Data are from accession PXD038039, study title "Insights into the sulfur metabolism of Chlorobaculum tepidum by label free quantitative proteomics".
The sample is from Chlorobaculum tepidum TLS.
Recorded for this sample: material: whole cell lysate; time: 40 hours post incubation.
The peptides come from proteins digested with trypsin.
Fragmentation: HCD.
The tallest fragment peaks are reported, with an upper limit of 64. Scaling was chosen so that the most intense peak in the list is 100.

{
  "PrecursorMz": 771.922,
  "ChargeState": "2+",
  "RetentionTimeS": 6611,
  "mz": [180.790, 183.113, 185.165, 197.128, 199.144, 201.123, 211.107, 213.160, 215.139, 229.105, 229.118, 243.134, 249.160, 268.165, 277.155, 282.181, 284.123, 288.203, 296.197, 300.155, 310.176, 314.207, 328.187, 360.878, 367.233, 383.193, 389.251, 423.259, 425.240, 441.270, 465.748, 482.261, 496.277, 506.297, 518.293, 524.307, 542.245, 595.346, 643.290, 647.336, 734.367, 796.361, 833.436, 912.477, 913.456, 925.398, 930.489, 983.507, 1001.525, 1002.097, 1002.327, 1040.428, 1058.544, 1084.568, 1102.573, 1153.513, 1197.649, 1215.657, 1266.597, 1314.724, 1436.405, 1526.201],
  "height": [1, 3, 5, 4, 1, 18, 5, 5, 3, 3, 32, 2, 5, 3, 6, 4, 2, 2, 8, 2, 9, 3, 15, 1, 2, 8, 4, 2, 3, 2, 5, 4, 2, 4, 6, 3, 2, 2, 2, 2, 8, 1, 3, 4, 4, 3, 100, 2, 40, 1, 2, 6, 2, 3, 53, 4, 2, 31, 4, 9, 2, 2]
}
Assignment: EVVLTAPVSEETIR
Estimated probability: 99%
Mods: none
Molecular formula: C67H115N17O24
Explained intensity: 84%
Bond coverage: 11 of 13
Protein: Fumarate hydratase class I (fumA, Q8KE57)
Protein's organism: Chlorobaculum tepidum
Measured neutral mass: 1541.829 Da
Stretches of unproven order: E1-V2, I13-R14
Marked peaks: y8 = 930.489, y10 = 1102.573, y9 = 1001.525, b2 = 229.118, y11 = 1215.657, a2 = 201.123, b3 = 328.187, y12 = 1314.724, b3-H2O = 310.176, y6 = 734.367, int(VLT-H2O) = 296.197, y4 = 518.293, y8^2 = 465.748, int(VL) = 213.160, b2-H2O = 211.107, int(VL-CO) = 185.165, int(PV) = 197.128, y8-H2O = 912.477, y8-NH3 = 913.456, y3 = 389.251, y7 = 833.436, y10-H2O = 1084.568, int(LT) = 215.139, int(VLT) = 314.207, int(APV) = 268.165, b5-H2O = 524.307, int(PVSEE) = 542.245, int(PVSEET) = 643.290, b4 = 441.270, y5 = 647.336, y2 = 288.203, b6-H2O = 595.346, b4-H2O = 423.259, y11-H2O = 1197.649, y9-H2O = 983.507, int(VV) = 199.144